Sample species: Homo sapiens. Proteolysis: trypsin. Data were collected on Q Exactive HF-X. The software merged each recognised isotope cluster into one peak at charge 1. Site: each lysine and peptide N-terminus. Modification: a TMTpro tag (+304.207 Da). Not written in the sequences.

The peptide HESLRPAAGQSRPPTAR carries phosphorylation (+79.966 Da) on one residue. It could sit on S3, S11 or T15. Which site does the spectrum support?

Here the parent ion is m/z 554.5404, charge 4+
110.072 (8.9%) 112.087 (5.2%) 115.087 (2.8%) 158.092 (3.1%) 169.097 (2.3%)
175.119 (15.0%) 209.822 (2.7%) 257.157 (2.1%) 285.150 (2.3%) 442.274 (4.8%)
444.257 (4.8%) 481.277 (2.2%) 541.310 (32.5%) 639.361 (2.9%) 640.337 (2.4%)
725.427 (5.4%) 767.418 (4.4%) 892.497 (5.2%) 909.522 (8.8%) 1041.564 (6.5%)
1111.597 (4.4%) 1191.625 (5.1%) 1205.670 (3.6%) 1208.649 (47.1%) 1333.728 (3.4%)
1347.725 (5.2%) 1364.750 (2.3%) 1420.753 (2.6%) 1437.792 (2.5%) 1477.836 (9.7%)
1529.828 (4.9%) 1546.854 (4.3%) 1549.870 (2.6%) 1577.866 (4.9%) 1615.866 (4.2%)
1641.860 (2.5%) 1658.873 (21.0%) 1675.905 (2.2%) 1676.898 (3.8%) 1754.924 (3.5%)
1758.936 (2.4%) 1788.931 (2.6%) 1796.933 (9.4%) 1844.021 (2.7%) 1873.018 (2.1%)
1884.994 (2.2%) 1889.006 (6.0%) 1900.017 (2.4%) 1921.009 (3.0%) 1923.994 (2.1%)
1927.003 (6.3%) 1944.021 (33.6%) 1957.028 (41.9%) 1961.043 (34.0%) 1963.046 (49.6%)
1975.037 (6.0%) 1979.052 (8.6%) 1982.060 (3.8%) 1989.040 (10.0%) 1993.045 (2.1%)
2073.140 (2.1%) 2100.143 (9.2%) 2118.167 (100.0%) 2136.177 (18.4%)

Ion evidence (y11 at 1111.597, y12 at 1208.649 and y14 at 1477.836) fits S3, not S11. The observation of y5 at 541.310, y12 at 1208.649 and y14 at 1477.836 is consistent with S3 and inconsistent with T15. Answer: S3 (HES(+79.97)LRPAAGQSRPPTAR).

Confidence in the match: 99%
Ions assigned:
ion	m/z
Imm-H	110.07
Imm-R-NH3	112.09
y1-NH3	158.09
y1	175.12
b1	442.27
y4	444.26
y5	541.31
b3-H3PO4	640.34
y7-NH3	767.42
b5-H3PO4	909.52
y11	1111.60
y12-NH3	1191.63
b9-H3PO4	1205.67
y12	1208.65
b10-H3PO4	1333.73
y13-NH3	1347.73
y13	1364.75
b11-H3PO4	1420.75
y14	1477.84
y15-H3PO4	1546.85
y16-H3PO4	1675.91
y16-H3PO4+i	1676.90